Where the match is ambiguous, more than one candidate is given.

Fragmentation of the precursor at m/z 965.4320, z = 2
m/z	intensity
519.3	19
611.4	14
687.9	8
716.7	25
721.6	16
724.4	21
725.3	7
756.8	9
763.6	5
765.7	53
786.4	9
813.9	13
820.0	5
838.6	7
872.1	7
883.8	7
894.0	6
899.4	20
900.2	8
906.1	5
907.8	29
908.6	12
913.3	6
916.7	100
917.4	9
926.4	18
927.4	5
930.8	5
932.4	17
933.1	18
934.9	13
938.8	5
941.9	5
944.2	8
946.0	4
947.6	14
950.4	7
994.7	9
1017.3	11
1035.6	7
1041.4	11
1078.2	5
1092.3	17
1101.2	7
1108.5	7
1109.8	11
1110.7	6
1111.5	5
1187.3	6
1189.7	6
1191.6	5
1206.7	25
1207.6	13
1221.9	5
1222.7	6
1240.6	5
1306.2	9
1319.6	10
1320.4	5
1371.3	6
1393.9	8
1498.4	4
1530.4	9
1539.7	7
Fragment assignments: 519.3 is y5, 721.6 is y7, 1035.6 is y9, 1092.3 is y10, 1206.7 is y11, 1319.6 is y12, 765.7 is y14^2, 611.4 is b6, 724.4 is b7, 838.6 is b8, 994.7 is y10-H3PO4, 1108.5 is y11-H3PO4, 1191.6 is b11-H2O, 716.7 is y14-H3PO4^2 or y13^2, 916.7 is p-H3PO4^2, 725.3 is b7 isotope, 1207.6 is y11 isotope
Proposed peptide: GIDDPLLNGS[+79.9663]FSDSGVTR (leaning); else GIDDPLLNGSFS[+79.9663]DSGVTR (doubtful)
The fragments leave the site open.
Measured neutral mass: 1928.849 Da

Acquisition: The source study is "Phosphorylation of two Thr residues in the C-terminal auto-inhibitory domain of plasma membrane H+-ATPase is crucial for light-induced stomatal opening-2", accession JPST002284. The sample derives from Arabidopsis thaliana. Phosphoproteome analysis of Arabidopsis guard cell protoplasts from wild type and phot1-5 phot2-1 mutant, kept under red light with or without a blue light pulse. The aim is to find which H+-ATPase sites are phosphorylated in response to blue light in a phototropin-dependent way. The sample: material: guard cell protoplasts; extract: phosphopeptide enrichment (HAMMOC titania). Digestion was done with trypsin. The instrument in this experiment was LTQ Orbitrap. Fragment m/z values are accurate only to about 0.5.